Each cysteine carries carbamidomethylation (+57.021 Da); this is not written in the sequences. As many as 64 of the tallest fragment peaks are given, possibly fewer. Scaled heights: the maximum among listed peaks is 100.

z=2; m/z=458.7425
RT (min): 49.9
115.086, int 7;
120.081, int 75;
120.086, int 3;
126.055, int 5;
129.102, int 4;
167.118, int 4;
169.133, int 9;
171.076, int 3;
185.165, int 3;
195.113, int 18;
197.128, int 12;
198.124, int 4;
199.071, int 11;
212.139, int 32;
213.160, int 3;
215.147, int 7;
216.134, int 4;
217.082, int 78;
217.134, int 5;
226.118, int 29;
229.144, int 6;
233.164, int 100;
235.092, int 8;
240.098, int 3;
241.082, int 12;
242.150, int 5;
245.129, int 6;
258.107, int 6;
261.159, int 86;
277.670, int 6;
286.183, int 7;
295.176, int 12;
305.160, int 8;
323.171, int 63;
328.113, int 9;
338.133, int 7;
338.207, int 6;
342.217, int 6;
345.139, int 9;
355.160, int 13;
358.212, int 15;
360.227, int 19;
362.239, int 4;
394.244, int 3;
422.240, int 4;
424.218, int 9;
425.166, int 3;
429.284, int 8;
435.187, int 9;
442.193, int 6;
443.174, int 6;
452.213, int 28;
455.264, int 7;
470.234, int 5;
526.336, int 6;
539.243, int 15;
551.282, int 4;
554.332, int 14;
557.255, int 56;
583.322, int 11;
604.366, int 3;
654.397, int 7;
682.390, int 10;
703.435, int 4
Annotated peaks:
* 233.164 = a2
* 261.159 = b2
* 217.082 = y2-18
* 120.081 = immonium F
* 323.171 = internal PPQ
* 557.255 = y5
* 226.118 = internal PQ
* 452.213 = internal PPQE
* 360.227 = b3
* 195.113 = internal PP
* 539.243 = y5-18
* 554.332 = b5
* 355.160 = internal PQE
* 197.128 = internal VP
* 682.390 = b6
* 345.139 = y3-18
* 169.133 = internal VP-28
* 235.092 = y2
* 654.397 = a6
* 258.107 = internal QE
* 443.174 = y4-17
* 526.336 = a5
* 442.193 = y4-18
* 342.217 = b3-18
* 422.240 = internal VPPQ
* 167.118 = internal PP-28
* 198.124 = internal PQ-28
* 240.098 = internal QE-18
* 213.160 = internal LV
* 185.165 = internal LV-28
Potential peptides: {"FLVPPQES": "90%"}
Mods: none
Monoisotopic mass: 915.4702 Da
Error: +0.3 ppm
Cleavages seen: 4 of 7
Neutral mass: 915.470 Da

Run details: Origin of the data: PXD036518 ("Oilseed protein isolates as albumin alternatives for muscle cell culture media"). The sample: organism: Glycine max; material: soybean protein isolate; extract: alkaline extraction, acid precipitation, soluble at pH 7.2, ultrafiltration 3 kDa. Enzyme used for proteolysis: trypsin. Spectra from Orbitrap Exploris 480, fragmentation method HCD.